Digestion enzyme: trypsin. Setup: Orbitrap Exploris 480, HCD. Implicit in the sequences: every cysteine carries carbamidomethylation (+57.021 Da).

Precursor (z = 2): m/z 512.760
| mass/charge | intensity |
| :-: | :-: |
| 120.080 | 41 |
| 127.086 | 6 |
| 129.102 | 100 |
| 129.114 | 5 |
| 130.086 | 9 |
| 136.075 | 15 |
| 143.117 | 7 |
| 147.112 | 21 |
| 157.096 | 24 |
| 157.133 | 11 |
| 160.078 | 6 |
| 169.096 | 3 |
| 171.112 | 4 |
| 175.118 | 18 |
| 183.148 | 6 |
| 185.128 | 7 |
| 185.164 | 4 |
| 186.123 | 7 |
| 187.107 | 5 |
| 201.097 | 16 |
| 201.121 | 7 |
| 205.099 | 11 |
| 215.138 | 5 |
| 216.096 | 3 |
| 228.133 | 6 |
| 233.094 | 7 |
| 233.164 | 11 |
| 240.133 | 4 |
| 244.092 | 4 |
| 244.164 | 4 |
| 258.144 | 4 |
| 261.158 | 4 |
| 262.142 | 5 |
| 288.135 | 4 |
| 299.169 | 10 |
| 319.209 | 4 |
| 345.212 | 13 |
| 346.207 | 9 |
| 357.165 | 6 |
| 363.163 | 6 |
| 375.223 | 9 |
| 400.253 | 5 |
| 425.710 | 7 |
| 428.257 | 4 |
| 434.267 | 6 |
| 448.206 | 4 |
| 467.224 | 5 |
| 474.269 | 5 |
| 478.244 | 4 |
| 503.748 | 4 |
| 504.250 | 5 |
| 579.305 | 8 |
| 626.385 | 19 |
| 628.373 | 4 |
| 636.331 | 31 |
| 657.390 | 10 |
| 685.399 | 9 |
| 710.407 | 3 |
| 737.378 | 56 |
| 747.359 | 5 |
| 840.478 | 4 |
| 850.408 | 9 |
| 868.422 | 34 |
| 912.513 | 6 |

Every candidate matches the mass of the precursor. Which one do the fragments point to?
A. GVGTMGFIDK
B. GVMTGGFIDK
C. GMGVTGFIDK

Candidate B, GVMTGGFIDK.

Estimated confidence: 0.99
Fragment annotation: 147.112: y1, 262.142: y2, 375.223: y3, 579.305: y5, 636.331: y6, 737.378: y7, 868.422: y8, 157.096: b2, 288.135: b3, 130.086: y1-NH3, 850.408: y8-H2O, 425.710: y8-H2O^2+, 129.102: a2, 503.748: precursor-H2O^2+, 504.250: precursor-NH3^2+, 205.099: MT-CO internal, 216.096: TGG internal, 233.094: MT internal, 233.164: FI-CO internal, 261.158: FI internal, 363.163: TGGF internal, 120.080: immonium F